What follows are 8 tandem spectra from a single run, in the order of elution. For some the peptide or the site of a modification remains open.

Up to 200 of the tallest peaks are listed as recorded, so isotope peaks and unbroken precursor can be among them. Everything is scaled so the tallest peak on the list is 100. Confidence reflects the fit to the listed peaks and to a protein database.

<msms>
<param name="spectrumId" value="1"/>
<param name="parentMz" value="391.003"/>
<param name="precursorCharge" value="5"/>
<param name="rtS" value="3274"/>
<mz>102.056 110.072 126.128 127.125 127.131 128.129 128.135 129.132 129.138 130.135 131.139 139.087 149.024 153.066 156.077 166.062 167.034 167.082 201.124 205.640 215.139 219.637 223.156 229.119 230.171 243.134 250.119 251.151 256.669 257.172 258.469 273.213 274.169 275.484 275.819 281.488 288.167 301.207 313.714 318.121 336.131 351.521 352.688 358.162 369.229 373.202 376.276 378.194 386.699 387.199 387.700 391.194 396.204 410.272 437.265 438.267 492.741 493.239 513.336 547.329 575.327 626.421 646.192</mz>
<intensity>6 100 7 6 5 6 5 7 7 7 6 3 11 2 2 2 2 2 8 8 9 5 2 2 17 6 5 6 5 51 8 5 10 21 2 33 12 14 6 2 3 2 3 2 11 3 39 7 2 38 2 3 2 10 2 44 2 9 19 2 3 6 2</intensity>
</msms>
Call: (+229.16)-AHHES(+79.97)PDLELHK(+229.16) (0.99)
Chemical formula: C77[13C]8H134N21[15N]2O27P | Matched intensity: 77%
Assigned peaks:
- immonium H, 110.072
- y2++, 257.172
- b2, 438.267
- y1, 376.276
- b5-H3PO4++, 387.199
- y2, 513.336
- tag ion, 230.171
- b1, 301.207
- b3++, 288.167
- y4-H2O++, 369.229
- a2, 410.272
- LE-CO internal, 215.139
- b7-H3PO4++, 493.239
- DL-CO internal, 201.124
- reporter, 129.132
- reporter, 126.128
- reporter, 129.138
- reporter, 130.135
- reporter, 127.125
- immonium E, 102.056
- LE internal, 243.134
- y3++, 313.714
- reporter, 131.139
- y3, 626.421
- LH internal, 251.151
- reporter, 128.129
- a1, 273.213
- reporter, 128.135
- b2++, 219.637
- reporter, 127.131
- b3, 575.327
- b4++, 352.688
- DLE internal, 358.162
- DL internal, 229.119
- b5-H3PO4++ 13C, 387.700
- a3, 547.329
- LH-CO internal, 223.156

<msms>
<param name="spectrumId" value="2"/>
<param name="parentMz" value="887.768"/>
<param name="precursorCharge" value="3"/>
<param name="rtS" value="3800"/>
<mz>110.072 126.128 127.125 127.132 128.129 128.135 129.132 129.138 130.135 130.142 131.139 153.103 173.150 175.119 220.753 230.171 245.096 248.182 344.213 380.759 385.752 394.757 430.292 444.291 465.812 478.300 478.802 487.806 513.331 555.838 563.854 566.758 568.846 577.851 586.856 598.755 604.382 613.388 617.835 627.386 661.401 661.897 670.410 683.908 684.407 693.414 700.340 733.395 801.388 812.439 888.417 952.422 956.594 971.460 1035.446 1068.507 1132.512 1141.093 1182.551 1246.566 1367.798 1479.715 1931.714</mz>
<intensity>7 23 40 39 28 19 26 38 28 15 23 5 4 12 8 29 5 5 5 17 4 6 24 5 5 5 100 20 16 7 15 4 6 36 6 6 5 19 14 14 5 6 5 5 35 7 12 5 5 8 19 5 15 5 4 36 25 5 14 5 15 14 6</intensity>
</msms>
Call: (+229.16)-NK(+229.16)SVS(+79.97)PTVNPM(+15.99)STAM(+15.99)QNER (0.80) or (+229.16)-NK(+229.16)SVSPT(+79.97)VNPM(+15.99)STAM(+15.99)QNER (0.20)
Positional isomers that this scan does not fully resolve.
Assigned peaks (top candidate):
- b5-H3PO4++, 478.802
- reporter, 127.125
- reporter, 127.132
- reporter, 129.138
- b7-H3PO4++, 577.851
- b9-H3PO4++, 684.407
- tag ion, 230.171
- reporter, 130.135
- reporter, 128.129
- reporter, 129.132
- y10-CH4SO, 1132.512
- reporter, 126.128
- reporter, 131.139
- y8-CH4SO, 888.417
- reporter, 128.135
- reporter, 130.142
- b9-H3PO4, 1367.798
- b5-H3PO4, 956.594
- b7-H2O++, 617.835
- b8-H3PO4++, 627.386
- y6-CH4SO, 700.340
- y1, 175.119
- b3++, 394.757
- y10++, 598.755
- b1, 344.213
- b4++, 444.291
- PM(+15.99) internal, 245.096
- b9++, 733.395
- y7-CH4SO, 801.388
- y8, 952.422
- y10-CH4SO++, 566.758
- b3-H2O++, 385.752

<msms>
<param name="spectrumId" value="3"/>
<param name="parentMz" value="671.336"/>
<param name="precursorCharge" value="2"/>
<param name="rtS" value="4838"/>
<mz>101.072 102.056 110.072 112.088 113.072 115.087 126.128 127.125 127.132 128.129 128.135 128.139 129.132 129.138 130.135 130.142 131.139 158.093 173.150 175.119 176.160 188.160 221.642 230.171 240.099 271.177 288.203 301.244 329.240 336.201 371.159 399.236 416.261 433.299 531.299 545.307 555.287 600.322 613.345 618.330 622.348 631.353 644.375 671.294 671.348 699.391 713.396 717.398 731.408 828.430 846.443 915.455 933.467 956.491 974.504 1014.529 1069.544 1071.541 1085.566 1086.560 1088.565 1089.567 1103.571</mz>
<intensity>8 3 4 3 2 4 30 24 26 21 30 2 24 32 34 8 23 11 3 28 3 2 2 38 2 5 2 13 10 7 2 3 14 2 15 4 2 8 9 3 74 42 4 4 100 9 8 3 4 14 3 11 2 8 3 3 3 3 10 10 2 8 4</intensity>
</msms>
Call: (+229.16)-VSDS(+79.97)VEQLR (0.80) or (+229.16)-VS(+79.97)DSVEQLR (0.15)
Positional isomers that this scan does not fully resolve.
Assigned peaks (top candidate):
- precursor-H3PO4++, 622.348
- tag ion, 230.171
- reporter, 130.135
- reporter, 129.138
- reporter, 126.128
- reporter, 128.135
- y1, 175.119
- reporter, 127.132
- reporter, 129.132
- reporter, 127.125
- reporter, 131.139
- reporter, 128.129
- b3, 531.299
- b6-H3PO4, 828.430
- y3, 416.261
- a1, 301.244
- y8-H3PO4, 915.455
- y1-NH3, 158.093
- b1, 329.240
- b5-H3PO4, 699.391
- b4-H3PO4, 600.322
- reporter, 130.142
- b7-H3PO4, 956.491
- immonium Q, 101.072
- y6-H3PO4, 713.396
- y2-NH3, 271.177
- y5, 644.375
- y4, 545.307
- immonium E, 102.056
- y3-NH3, 399.236
- immonium R-NH3, 112.088
- y2, 288.203
- reporter, 128.139

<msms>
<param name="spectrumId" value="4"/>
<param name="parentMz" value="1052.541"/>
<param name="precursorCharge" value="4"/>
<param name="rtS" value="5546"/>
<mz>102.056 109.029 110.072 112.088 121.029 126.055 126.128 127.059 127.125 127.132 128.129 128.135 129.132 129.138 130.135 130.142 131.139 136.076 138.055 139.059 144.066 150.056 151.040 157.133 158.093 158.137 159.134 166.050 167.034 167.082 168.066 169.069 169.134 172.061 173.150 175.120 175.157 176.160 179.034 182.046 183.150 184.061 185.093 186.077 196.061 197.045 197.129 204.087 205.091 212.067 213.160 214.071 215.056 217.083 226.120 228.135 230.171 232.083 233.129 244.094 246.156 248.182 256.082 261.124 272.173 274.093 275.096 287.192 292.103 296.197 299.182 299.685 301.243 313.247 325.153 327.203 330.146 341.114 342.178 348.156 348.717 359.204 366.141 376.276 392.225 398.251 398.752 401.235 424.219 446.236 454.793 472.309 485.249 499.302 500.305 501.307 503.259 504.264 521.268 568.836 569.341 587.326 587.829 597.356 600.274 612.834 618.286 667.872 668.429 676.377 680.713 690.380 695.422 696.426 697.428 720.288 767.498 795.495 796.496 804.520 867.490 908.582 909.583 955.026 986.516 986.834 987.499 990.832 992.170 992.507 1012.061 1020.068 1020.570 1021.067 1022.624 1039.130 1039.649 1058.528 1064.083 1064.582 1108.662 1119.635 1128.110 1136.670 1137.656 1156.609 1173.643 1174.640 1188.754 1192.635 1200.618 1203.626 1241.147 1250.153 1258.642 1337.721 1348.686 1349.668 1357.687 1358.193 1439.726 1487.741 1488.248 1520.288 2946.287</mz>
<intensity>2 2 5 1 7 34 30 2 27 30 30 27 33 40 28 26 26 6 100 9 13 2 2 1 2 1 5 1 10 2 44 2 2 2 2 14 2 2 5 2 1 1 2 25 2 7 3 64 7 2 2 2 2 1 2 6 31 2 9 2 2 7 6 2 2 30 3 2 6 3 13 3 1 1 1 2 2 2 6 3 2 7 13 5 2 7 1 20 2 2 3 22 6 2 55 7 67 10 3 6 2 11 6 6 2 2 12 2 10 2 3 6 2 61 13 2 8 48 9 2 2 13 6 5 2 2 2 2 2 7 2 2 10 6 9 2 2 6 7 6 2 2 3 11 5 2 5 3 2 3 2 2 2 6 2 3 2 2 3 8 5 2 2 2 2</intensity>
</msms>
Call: (+229.16)-GNVPVVLNNPYSENEQSPASGK(+229.16)QS(+79.97)PTK(+229.16)NGSPSR (0.55) or (+229.16)-GNVPVVLNNPYSENEQSPASGK(+229.16)QSPT(+79.97)K(+229.16)NGSPSR (0.20) or (+229.16)-GNVPVVLNNPYSENEQSPAS(+79.97)GK(+229.16)QSPTK(+229.16)NGSPSR (0.15) or (+229.16)-GNVPVVLNNPYSENEQS(+79.97)PASGK(+229.16)QSPTK(+229.16)NGSPSR (0.10)
Positional isomers that this scan does not fully resolve.
Assigned peaks (top candidate):
- y5, 503.259
- b5, 696.426
- b3, 500.305
- b6, 795.495
- reporter, 129.138
- reporter, 129.132
- tag ion, 230.171
- reporter, 127.132
- reporter, 126.128
- reporter, 128.129
- reporter, 130.135
- reporter, 127.125
- reporter, 128.135
- reporter, 130.142
- reporter, 131.139
- a3, 472.309
- b2, 401.235
- y1, 175.120
- b5 13C, 697.428
- b7, 908.582
- b9, 1136.670
- a5, 668.429
- y5 13C, 504.264
- b6 13C, 796.496
- b8, 1022.624
- a6, 767.498
- y3, 359.204
- b3 13C, 501.307
- immonium Y, 136.076
- b7 13C, 909.583
- b4, 597.356
- y3-NH3, 342.178
- y5-H2O, 485.249
- VPV internal, 296.197
- PYS internal, 348.156
- PYS-H2O internal, 330.146
- b9-NH3, 1119.635
- y6-NH3, 600.274
- b1, 287.192
- y4, 446.236
- y16-H3PO4++, 1020.068
- immonium E, 102.056
- y1-NH3, 158.093
- PYSENE internal, 720.288
- VLN internal, 327.203
- immonium R-NH3, 112.088

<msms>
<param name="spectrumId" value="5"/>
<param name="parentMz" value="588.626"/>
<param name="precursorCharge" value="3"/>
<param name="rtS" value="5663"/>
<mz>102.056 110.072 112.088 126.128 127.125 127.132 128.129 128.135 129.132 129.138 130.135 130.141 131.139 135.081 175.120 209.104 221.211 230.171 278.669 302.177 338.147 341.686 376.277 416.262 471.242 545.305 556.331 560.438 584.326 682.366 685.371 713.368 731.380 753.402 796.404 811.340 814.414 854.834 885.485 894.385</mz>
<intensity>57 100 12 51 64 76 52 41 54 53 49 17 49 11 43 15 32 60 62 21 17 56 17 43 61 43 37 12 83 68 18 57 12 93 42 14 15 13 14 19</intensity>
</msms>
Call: (+229.16)-DGS(+79.97)LETVAHELQR (0.99)
Chemical formula: C68[13C]4H120N20[15N]O28P | Matched intensity: 82%
Assigned peaks:
- immonium H, 110.072
- y6, 753.402
- b4-H3PO4, 584.326
- reporter, 127.132
- y5, 682.366
- reporter, 127.125
- b3-H3PO4, 471.242
- tag ion, 230.171
- b5-H3PO4, 713.368
- immonium E, 102.056
- y5++, 341.686
- reporter, 129.132
- reporter, 129.138
- reporter, 128.129
- reporter, 126.128
- reporter, 130.135
- reporter, 131.139
- y4, 545.305
- y3, 416.262
- y1, 175.120
- reporter, 128.135
- b6-H2O, 894.385
- reporter, 130.141
- AHE internal, 338.147
- b6-H3PO4, 814.414
- AH internal, 209.104
- b5, 811.340
- immonium R-NH3, 112.088

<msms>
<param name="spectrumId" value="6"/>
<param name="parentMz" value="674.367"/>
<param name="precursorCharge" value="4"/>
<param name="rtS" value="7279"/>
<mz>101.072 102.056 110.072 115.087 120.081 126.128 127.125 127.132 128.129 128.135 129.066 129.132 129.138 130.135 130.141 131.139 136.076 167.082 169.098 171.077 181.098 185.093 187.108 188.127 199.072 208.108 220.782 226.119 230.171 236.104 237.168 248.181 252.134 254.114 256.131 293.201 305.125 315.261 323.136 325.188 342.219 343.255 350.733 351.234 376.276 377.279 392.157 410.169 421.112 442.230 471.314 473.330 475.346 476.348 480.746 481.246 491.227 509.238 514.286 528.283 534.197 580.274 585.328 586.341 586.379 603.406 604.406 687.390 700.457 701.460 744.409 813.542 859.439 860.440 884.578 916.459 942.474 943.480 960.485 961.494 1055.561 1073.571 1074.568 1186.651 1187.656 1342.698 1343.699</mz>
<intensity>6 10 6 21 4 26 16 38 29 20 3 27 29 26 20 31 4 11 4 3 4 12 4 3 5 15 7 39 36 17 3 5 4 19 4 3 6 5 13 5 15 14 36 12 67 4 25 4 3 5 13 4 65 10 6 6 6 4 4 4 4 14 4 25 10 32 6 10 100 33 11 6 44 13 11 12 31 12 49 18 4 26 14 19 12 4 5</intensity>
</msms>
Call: (+229.16)-IQDTGDTILSS(+79.97)PSSVALPQVK(+229.16) (0.55) or (+229.16)-IQDTGDTILSSPS(+79.97)SVALPQVK(+229.16) (0.20) or (+229.16)-IQDTGDTILSSPSS(+79.97)VALPQVK(+229.16) (0.15) or (+229.16)-IQDTGDTILS(+79.97)SPSSVALPQVK(+229.16) (0.10)
Positional isomers that this scan does not fully resolve.
Assigned peaks (top candidate):
- y4, 700.457
- y1, 376.276
- y2, 475.346
- b7, 960.485
- b6, 859.439
- PQ internal, 226.119
- reporter, 127.132
- tag ion, 230.171
- y4++, 350.733
- y4 13C, 701.460
- y3, 603.406
- reporter, 131.139
- b7-H2O, 942.474
- reporter, 129.138
- reporter, 128.129
- reporter, 129.132
- reporter, 130.135
- reporter, 126.128
- b8, 1073.571
- b3, 586.341
- reporter, 128.135
- reporter, 130.141
- b9, 1186.651
- b7 13C, 961.494
- reporter, 127.125
- y4-NH3++, 342.219
- b1, 343.255
- b8 13C, 1074.568
- b6 13C, 860.440
- b2, 471.314
- y4++ 13C, 351.234
- b7-H2O 13C, 943.480
- PS internal, 185.093
- b9 13C, 1187.656
- b5, 744.409
- y6, 884.578
- PS-H2O internal, 167.082
- y2 13C, 476.348
- y3-NH3, 586.379
- b4, 687.390
- immonium Q, 101.072
- y5, 813.542
- y3 13C, 604.406
- a1, 315.261
- PQV internal, 325.188
- PSSVA internal, 442.230
- b11-H3PO4 13C, 1343.699
- b8-H2O, 1055.561
- y1 13C, 377.279
- SV internal, 187.108
- SV-H2O internal, 169.098
- b11-H3PO4, 1342.698

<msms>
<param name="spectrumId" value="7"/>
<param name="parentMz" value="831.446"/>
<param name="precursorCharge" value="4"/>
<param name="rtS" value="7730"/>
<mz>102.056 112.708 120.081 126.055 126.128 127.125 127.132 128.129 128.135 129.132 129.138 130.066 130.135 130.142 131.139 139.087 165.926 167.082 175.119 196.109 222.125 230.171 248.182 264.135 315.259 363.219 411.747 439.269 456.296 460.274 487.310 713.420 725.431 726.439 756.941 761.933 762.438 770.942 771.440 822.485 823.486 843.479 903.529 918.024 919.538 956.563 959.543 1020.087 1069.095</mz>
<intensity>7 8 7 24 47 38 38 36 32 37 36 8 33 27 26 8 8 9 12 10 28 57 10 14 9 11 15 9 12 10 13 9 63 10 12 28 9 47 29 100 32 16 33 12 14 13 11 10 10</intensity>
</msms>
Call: (+229.16)-LSGINEIPRPFSPPVTSNTS(+79.97)PPPTAPLAR (0.50) or (+229.16)-LSGINEIPRPFS(+79.97)PPVTSNTSPPPTAPLAR (0.20) or (+229.16)-LSGINEIPRPFSPPVTS(+79.97)NTSPPPTAPLAR (0.10) or (+229.16)-LSGINEIPRPFSPPVT(+79.97)SNTSPPPTAPLAR (0.05)
Positional isomers that this scan does not fully resolve.
Assigned peaks (top candidate):
- y8, 822.485
- y7, 725.431
- tag ion, 230.171
- reporter, 126.128
- b12++, 770.942
- reporter, 127.132
- reporter, 127.125
- reporter, 129.132
- reporter, 129.138
- reporter, 128.129
- reporter, 130.135
- y8 13C, 823.486
- reporter, 128.135
- b12++ 13C, 771.440
- b12-H2O++, 761.933
- reporter, 130.142
- reporter, 131.139
- b6, 843.479
- y8++, 411.747
- y9, 919.538
- b7, 956.563
- b3, 487.310
- y1, 175.119
- y4, 456.296
- b16-NH3++, 959.543
- y7++, 363.219
- y9++, 460.274
- y7 13C, 726.439
- b12-H2O++ 13C, 762.438
- a1, 315.259
- y4-NH3, 439.269
- immonium F, 120.081
- immonium E, 102.056

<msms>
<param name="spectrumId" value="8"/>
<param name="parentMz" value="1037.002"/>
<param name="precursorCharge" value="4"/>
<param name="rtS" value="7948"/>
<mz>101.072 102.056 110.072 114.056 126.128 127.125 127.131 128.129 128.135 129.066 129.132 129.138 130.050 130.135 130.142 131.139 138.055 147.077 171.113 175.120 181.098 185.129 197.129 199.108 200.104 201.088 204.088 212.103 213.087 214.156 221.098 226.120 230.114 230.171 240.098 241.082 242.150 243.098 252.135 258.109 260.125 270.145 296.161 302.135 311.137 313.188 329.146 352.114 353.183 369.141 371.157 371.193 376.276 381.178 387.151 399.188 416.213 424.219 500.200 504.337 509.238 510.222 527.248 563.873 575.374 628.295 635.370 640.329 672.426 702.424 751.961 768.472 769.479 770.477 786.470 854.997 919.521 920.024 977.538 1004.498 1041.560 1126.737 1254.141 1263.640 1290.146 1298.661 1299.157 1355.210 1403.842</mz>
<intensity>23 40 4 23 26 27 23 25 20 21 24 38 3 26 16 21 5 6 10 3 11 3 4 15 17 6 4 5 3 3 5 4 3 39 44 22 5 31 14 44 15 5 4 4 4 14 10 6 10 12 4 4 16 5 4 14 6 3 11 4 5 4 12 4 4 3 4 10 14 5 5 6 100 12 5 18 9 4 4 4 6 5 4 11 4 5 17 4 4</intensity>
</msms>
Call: (+42.01)-AEQEPTAEQLAQIAAENEEDEHS(+79.97)VNYK(+229.16)PPAQK(+229.16) (0.99)
Chemical formula: C169[13C]8H277N44[15N]2O66P | Matched intensity: 69%
Assigned peaks:
- y5, 769.479
- immonium E, 102.056
- tag ion, 230.171
- reporter, 129.138
- b2, 243.098
- reporter, 127.125
- reporter, 126.128
- reporter, 130.135
- reporter, 128.129
- reporter, 129.132
- b1, 114.056
- reporter, 127.131
- immonium Q, 101.072
- reporter, 131.139
- reporter, 128.135
- y11-H3PO4++, 854.997
- reporter, 130.142
- y1, 376.276
- QLA internal, 313.188
- EPTA internal, 399.188
- PTA-H2O internal, 252.135
- y4, 672.426
- PTAEQ internal, 527.248
- y5 13C, 770.477
- EQE-H2O internal, 369.141
- b4, 500.200
- EQL-H2O internal, 353.183
- PTAEQL internal, 640.329
- AEQ internal, 329.146
- y12-H3PO4++, 919.521
- y14-H3PO4++, 1041.560
- y9++, 751.961
- PTA internal, 270.145
- y19-H3PO4++, 1298.661
- y6, 1126.737
- y10-H3PO4++, 786.470
- y8++, 702.424
- y8, 1403.842
- y20-H3PO4++, 1355.210
- b3, 371.157
- immonium H, 110.072
- TAE internal, 302.135
- y2, 504.337
- y12-H3PO4++ 13C, 920.024
- y3, 575.374
- y6++, 563.873
- EQE internal, 387.151
- EQL internal, 371.193
- NYK(+229.16) internal, 635.370
- AEQ-H2O internal, 311.137

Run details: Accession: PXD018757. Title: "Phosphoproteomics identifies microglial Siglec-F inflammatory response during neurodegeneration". Taxonomy: Mus musculus. Conditions of this sample: method: TMT labelled, phosphopeptide enrichment, LC-MS/MS. Enzymatic digestion was performed using trypsin. Precursors were fragmented using HCD.